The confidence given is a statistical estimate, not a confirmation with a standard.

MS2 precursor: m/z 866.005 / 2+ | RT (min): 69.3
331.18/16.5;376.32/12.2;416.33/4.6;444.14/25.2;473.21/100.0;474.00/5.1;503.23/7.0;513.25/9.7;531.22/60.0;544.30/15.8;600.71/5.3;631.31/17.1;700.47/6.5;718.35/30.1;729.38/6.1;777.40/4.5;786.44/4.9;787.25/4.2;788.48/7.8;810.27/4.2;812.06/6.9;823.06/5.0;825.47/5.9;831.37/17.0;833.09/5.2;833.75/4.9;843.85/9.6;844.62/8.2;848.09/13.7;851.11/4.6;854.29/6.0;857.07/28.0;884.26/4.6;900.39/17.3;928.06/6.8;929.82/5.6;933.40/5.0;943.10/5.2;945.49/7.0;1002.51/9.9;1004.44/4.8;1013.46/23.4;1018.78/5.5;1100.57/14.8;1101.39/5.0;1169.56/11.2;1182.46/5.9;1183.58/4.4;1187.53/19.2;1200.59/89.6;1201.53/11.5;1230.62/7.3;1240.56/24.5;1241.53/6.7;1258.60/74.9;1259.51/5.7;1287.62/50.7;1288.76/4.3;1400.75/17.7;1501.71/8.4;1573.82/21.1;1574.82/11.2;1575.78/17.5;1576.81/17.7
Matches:
1. [+229.1629]-TLSPTGNISSAPK[+229.1629], high, 99%
PTMs: a TMT 6/10/11-plex tag on the N-terminus and a TMT 6/10/11-plex tag on K13
Bond coverage: 11 of 12
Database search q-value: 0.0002
Marked peaks: 376.32 (y1); 473.21 (y2); 544.30 (y3); 631.31 (y4); 718.35 (y5); 831.37 (y6); 945.49 (y7); 1002.51 (y8); 1200.59 (y10); 600.71 (y10²⁺); 1287.62 (y11); 1400.75 (y12); 331.18 (b1); 444.14 (b2); 531.22 (b3); 729.38 (b5); 786.44 (b6); 900.39 (b7); 1013.46 (b8); 1100.57 (b9); 1187.53 (b10); 1258.60 (b11); 700.47 (y5-H2O); 513.25 (b3-H2O); 1169.56 (b10-H2O); 1240.56 (b11-H2O); 503.23 (a3); 1230.62 (a11); 857.07 (precursor-H2O²⁺); 1101.39 (b9 M+1); 1201.53 (y10 M+1); 1259.51 (b11 M+1); 1288.76 (y11 M+1)

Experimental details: Taxonomy: Homo sapiens. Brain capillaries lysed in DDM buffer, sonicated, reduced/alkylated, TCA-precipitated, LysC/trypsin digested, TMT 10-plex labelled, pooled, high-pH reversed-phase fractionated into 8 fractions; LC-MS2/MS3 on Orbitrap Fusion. Digested with trypsin. Instrument: Orbitrap Fusion; fragmentation: CID. Fragments were measured at unit resolution, so match them within 0.5 m/z.